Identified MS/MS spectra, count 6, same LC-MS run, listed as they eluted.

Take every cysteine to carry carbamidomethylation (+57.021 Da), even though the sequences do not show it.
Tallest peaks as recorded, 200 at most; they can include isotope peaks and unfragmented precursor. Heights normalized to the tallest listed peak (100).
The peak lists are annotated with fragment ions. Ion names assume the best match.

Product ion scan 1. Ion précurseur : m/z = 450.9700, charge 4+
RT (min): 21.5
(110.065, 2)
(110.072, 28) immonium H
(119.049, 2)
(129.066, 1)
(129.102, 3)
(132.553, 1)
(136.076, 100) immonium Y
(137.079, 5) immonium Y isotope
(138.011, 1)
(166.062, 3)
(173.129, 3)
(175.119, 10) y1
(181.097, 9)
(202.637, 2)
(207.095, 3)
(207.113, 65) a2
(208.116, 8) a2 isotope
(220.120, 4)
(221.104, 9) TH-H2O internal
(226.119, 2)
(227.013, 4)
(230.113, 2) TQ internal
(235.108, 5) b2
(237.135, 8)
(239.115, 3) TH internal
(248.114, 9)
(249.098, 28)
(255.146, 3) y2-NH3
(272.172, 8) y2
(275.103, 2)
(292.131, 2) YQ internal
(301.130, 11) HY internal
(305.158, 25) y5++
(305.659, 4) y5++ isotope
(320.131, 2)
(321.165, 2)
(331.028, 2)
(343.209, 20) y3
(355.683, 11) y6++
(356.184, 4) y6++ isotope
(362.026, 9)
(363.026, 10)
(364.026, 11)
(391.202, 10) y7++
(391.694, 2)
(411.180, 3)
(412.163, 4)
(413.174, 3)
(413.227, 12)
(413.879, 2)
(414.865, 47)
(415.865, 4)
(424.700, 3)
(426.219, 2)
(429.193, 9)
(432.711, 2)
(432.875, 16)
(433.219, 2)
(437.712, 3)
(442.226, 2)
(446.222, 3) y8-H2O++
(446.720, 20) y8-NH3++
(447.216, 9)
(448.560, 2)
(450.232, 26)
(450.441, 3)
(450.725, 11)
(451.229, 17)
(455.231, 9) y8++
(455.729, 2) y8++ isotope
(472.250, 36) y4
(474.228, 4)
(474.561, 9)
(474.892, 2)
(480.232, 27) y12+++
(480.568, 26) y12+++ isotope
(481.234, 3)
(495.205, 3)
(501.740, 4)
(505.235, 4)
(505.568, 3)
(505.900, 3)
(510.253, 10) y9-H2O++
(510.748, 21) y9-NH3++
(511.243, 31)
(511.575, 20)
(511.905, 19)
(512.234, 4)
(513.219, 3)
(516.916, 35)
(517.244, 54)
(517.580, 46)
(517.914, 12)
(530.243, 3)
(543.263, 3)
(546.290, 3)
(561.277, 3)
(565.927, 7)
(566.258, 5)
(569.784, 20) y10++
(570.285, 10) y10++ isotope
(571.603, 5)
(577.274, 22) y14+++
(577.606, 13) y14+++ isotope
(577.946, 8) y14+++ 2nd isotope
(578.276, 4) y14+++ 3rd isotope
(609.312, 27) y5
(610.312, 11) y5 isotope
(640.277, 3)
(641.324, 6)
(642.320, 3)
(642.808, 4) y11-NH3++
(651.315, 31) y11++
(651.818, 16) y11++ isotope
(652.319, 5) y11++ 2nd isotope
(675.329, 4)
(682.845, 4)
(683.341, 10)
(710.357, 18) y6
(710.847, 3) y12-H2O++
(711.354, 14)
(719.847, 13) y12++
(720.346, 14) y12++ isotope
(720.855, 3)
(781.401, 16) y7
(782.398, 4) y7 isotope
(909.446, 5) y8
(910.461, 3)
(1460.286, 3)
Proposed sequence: AYQHYTQQATHEAPR - fairly confident
Chemical formula: C78H113N25O25
Taxon: Homo sapiens

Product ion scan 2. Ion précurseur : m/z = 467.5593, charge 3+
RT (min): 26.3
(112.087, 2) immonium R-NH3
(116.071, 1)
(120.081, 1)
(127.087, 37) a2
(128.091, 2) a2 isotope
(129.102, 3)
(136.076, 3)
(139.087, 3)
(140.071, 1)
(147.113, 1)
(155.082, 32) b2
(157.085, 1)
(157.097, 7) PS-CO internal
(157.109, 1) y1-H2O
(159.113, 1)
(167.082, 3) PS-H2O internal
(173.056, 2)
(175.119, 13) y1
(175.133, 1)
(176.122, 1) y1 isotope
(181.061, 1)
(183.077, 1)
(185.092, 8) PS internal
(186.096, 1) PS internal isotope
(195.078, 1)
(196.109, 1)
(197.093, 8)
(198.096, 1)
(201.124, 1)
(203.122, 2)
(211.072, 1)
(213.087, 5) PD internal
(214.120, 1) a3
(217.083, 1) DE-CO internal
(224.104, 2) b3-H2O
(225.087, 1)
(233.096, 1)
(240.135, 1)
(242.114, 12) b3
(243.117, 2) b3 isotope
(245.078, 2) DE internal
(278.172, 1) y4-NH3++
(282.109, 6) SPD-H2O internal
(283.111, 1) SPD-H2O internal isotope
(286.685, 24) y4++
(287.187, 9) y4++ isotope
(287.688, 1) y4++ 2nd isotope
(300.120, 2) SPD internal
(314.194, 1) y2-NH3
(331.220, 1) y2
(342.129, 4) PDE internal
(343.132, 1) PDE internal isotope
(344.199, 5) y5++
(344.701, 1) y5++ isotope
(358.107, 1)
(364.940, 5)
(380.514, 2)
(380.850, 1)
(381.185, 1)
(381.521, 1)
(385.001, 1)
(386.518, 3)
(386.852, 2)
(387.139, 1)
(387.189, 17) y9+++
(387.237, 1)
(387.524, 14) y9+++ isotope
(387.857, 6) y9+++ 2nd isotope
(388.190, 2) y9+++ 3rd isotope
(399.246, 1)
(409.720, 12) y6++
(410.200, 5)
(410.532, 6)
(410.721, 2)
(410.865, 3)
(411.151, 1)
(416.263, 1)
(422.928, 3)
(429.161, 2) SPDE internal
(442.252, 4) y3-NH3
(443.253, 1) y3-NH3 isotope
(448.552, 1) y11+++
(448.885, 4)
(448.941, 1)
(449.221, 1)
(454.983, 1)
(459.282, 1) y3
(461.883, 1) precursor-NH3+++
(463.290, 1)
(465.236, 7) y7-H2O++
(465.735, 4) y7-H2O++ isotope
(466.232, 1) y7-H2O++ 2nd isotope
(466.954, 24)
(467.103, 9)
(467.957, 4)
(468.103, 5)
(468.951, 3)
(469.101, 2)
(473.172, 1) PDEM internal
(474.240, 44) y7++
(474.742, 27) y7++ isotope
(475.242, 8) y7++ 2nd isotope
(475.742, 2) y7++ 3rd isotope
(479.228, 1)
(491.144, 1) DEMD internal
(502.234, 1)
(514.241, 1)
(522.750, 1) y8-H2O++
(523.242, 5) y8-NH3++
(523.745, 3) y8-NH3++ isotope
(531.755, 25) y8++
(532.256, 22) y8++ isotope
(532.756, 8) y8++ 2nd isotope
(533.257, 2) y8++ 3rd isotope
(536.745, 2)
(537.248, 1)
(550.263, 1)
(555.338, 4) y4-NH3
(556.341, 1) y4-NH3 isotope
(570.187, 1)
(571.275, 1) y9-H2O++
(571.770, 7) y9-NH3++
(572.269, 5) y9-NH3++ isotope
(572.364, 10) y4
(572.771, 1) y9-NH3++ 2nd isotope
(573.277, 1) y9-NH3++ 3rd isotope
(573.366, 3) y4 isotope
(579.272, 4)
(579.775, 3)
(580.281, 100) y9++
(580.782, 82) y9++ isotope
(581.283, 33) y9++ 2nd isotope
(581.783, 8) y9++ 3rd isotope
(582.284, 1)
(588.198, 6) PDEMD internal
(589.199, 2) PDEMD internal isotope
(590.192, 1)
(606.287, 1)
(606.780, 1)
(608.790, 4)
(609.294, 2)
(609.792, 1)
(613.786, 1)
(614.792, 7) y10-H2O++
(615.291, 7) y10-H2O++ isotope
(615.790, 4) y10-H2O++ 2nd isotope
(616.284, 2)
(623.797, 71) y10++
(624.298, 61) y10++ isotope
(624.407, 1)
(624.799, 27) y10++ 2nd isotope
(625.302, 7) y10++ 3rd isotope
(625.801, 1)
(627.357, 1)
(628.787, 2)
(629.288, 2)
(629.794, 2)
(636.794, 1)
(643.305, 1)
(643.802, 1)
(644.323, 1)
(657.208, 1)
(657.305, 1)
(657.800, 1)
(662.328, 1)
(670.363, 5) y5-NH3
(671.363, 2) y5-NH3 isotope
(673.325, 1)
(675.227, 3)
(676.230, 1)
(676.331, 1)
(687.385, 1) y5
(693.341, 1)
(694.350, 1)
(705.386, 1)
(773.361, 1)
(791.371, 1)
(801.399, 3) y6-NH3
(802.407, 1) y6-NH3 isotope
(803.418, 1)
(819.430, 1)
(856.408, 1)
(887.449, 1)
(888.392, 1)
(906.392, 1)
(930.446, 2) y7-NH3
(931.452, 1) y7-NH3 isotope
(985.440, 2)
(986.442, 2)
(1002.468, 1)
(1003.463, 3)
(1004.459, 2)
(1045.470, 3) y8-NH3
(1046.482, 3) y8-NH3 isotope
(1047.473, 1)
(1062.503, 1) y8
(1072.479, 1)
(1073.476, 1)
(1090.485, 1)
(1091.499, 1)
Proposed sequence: GPSPDEMDIQRR - confident
Chemical formula: C56H93N19O21S
Taxon: Homo sapiens

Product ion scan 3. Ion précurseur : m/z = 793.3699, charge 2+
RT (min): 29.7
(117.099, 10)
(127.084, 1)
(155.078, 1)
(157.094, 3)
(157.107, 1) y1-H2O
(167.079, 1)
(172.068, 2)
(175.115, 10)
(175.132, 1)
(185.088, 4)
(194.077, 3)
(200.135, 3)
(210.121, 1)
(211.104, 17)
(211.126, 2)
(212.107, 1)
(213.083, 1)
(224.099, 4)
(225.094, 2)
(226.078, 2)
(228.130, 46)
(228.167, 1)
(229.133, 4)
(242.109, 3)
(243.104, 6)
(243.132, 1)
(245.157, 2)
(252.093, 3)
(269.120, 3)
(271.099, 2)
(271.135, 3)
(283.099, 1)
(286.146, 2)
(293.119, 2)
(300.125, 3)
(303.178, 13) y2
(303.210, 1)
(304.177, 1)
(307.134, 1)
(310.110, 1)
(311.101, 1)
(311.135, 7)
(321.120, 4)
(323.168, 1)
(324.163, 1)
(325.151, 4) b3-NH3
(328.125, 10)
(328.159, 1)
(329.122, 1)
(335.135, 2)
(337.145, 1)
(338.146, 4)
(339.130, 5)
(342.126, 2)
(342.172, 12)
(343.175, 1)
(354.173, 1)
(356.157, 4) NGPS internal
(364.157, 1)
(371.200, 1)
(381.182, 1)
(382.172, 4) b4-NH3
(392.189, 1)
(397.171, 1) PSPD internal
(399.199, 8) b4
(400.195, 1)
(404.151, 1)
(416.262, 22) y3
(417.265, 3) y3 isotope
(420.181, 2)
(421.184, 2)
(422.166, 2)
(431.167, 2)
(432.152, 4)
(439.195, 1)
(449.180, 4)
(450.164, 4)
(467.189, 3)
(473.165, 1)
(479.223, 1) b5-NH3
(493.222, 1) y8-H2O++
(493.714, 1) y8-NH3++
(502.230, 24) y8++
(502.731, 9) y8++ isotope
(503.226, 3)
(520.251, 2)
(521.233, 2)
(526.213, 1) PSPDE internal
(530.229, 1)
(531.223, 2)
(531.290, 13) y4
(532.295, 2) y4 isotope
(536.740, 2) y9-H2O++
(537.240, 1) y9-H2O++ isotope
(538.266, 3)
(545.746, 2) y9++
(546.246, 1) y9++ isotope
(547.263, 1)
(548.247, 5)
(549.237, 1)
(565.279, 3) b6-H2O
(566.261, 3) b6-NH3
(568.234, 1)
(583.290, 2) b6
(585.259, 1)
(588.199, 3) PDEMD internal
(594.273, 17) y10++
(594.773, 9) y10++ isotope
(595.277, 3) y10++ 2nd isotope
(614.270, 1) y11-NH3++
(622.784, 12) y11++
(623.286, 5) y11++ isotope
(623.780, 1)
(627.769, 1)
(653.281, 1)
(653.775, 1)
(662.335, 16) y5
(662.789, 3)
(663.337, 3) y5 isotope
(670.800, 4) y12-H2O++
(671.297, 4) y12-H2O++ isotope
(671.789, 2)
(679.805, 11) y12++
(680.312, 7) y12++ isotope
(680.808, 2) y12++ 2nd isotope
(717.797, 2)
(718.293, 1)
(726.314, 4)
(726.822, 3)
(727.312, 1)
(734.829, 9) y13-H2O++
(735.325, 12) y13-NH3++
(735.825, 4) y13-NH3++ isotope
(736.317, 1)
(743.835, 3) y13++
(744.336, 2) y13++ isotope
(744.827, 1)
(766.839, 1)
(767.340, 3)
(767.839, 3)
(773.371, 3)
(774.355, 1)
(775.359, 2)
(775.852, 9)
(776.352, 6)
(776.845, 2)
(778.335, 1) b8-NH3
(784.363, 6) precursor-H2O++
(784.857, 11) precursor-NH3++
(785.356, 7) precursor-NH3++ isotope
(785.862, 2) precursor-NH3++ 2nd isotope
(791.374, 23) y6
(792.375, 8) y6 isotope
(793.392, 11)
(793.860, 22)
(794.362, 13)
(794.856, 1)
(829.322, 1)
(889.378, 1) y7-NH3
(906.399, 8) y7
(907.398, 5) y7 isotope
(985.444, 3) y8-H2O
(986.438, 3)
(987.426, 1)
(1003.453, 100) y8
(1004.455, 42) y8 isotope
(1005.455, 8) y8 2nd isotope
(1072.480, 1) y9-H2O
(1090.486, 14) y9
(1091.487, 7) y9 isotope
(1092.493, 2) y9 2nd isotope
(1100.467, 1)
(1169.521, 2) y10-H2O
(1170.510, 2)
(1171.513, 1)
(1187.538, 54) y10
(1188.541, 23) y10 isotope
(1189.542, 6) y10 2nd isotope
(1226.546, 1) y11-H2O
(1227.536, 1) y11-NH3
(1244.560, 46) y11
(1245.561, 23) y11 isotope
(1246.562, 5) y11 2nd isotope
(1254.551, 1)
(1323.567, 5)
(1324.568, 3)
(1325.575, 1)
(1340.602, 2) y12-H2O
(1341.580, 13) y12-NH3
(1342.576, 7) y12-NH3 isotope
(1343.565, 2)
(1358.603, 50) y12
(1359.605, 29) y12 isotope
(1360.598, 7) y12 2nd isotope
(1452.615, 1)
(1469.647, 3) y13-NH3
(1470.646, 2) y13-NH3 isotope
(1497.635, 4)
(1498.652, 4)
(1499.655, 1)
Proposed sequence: VQNGPSPDEMDIQR - confident
Chemical formula: C64H104N20O25S
Taxon: Homo sapiens

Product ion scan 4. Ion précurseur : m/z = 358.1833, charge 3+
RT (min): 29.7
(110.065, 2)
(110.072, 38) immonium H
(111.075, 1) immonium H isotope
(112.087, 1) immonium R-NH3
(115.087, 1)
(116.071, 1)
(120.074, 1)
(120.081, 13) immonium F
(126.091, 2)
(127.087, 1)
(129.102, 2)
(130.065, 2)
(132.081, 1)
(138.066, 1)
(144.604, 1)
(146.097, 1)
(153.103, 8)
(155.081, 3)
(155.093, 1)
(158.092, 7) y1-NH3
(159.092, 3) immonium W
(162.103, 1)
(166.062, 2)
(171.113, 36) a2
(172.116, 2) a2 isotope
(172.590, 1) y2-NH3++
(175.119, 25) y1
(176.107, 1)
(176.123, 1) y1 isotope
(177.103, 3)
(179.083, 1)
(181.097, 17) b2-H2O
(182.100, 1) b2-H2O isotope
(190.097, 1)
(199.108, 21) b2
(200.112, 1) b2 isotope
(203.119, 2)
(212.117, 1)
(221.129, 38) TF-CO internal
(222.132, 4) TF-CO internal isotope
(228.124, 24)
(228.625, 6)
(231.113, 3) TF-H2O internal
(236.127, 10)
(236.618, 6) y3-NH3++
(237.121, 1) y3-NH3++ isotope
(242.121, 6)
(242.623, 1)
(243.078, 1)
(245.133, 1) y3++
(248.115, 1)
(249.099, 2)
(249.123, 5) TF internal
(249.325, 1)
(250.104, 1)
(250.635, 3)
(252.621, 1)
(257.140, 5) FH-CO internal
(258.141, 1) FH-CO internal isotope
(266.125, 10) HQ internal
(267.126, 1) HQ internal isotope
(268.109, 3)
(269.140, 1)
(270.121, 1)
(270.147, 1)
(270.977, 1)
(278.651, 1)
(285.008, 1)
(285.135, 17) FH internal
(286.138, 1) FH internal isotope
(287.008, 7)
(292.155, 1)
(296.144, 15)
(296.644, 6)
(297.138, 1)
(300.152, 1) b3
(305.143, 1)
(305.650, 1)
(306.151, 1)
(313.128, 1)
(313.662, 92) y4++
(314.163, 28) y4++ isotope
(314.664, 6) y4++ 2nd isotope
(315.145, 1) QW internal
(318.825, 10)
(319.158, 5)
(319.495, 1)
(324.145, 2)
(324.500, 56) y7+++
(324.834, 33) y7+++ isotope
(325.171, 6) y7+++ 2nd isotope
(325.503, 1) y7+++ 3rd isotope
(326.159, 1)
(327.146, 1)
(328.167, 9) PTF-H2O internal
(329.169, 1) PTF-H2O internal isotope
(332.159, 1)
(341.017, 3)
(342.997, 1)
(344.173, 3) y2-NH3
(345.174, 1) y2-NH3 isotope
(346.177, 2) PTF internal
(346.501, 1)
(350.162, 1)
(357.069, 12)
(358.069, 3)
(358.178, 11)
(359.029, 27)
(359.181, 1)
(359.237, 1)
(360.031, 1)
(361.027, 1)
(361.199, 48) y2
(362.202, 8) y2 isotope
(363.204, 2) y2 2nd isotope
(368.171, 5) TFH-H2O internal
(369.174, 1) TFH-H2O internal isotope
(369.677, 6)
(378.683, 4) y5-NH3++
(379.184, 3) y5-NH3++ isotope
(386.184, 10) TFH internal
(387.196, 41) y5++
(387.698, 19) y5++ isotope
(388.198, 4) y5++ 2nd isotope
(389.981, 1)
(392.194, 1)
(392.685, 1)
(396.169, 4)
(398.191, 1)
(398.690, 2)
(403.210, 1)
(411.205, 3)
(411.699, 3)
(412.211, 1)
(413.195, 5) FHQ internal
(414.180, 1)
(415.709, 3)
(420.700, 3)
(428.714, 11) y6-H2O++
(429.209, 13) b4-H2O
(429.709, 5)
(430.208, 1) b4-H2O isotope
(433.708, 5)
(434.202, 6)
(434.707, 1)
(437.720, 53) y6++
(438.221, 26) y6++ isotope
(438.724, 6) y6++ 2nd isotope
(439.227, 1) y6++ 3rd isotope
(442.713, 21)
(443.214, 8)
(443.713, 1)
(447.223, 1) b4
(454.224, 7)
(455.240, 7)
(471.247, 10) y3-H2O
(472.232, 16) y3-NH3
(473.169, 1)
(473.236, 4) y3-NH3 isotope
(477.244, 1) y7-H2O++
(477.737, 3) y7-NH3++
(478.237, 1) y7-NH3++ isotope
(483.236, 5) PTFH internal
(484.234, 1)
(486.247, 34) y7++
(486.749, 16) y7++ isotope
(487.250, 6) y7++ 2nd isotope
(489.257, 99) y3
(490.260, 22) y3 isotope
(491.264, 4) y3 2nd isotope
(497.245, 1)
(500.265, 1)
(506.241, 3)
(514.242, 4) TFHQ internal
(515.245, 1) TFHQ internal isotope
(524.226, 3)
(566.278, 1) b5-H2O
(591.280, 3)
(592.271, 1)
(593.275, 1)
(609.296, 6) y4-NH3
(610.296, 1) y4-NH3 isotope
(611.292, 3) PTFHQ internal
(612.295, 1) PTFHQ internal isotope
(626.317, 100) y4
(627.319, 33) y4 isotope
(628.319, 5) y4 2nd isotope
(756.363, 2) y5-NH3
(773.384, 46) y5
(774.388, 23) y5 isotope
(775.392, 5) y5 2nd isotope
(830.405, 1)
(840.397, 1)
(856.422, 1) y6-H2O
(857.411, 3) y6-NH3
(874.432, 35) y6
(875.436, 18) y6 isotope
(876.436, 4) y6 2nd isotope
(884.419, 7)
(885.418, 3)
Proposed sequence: TPTFHQWR - confident
Chemical formula: C50H69N15O12
Taxon: Homo sapiens

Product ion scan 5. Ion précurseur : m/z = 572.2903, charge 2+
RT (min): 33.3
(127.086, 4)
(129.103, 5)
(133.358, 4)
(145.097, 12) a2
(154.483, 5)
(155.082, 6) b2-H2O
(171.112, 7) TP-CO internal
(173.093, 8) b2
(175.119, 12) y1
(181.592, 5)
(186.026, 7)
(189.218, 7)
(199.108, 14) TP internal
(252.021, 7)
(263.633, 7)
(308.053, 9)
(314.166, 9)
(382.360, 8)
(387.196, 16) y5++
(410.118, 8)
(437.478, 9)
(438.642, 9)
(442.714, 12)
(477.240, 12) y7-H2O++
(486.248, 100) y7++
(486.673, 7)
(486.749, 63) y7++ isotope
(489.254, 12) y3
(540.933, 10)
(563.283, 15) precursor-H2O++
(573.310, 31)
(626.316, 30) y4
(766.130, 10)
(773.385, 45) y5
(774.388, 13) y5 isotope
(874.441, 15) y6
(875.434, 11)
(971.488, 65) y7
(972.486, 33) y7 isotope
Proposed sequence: ATPTFHQWR - confident
Chemical formula: C53H74N16O13
Taxon: Homo sapiens

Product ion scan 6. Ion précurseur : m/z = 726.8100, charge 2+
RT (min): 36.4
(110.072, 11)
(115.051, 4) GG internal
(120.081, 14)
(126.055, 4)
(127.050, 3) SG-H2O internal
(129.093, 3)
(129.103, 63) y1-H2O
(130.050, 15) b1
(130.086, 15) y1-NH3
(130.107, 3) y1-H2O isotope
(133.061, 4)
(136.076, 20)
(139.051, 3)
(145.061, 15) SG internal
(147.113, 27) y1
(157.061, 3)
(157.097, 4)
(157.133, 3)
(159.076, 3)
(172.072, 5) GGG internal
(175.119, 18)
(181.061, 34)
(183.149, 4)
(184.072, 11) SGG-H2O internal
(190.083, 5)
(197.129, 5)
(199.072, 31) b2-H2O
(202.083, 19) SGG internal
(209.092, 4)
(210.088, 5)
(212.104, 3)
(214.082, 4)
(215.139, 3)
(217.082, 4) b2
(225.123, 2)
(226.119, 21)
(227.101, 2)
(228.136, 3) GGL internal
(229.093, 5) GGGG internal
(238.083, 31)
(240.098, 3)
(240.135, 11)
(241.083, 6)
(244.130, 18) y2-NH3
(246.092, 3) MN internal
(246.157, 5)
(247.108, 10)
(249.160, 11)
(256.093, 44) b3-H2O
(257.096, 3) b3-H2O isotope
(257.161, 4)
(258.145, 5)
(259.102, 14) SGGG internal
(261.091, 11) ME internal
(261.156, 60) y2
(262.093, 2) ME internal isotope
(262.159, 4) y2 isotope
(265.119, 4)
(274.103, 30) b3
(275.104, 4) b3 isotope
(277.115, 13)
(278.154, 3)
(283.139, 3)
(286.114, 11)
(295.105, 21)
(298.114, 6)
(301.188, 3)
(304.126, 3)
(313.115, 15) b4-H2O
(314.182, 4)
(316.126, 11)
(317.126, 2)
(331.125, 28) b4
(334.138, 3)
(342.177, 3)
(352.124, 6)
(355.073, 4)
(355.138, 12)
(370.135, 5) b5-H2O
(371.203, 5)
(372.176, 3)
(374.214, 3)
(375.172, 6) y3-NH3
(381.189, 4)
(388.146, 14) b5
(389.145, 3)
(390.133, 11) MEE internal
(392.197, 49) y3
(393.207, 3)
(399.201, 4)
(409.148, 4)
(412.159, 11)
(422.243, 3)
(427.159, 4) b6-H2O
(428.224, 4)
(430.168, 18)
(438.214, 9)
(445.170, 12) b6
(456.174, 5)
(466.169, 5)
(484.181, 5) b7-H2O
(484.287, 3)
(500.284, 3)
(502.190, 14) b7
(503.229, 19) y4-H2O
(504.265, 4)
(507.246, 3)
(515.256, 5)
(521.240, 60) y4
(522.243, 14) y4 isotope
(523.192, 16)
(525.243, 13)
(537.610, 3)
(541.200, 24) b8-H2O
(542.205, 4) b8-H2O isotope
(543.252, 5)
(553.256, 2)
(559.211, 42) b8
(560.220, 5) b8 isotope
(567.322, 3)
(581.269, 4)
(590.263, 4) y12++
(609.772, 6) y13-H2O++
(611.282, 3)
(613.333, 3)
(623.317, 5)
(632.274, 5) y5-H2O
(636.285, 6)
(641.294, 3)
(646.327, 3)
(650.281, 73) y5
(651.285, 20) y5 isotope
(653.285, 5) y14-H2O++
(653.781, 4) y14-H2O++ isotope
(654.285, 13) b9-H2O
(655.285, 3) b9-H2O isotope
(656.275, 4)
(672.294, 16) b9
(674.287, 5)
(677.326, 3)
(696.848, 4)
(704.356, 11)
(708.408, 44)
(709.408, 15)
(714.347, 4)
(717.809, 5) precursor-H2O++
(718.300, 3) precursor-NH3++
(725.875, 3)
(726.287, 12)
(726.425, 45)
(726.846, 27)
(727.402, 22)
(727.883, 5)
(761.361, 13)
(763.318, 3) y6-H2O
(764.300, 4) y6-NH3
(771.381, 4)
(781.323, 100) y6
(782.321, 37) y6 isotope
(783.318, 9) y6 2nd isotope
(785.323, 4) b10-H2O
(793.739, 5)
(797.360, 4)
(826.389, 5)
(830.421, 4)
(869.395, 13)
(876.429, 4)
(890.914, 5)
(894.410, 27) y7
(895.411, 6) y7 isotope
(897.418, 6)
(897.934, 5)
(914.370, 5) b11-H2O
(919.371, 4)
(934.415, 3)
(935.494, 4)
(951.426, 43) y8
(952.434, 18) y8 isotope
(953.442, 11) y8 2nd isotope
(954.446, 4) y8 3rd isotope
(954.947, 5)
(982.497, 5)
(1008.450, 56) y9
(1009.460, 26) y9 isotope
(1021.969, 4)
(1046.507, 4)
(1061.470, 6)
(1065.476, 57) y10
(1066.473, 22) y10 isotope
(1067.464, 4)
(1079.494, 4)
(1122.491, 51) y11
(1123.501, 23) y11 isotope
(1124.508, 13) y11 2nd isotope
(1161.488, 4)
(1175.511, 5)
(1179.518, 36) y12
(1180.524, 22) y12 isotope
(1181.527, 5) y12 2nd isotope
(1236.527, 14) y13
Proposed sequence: (ac)-SSGGGGGGLMEEMNK - confident
Chemical formula: C56H93N17O24S2
Taxon: Homo sapiens

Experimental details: This one is from Homo sapiens. Fragmentation was done with HCD.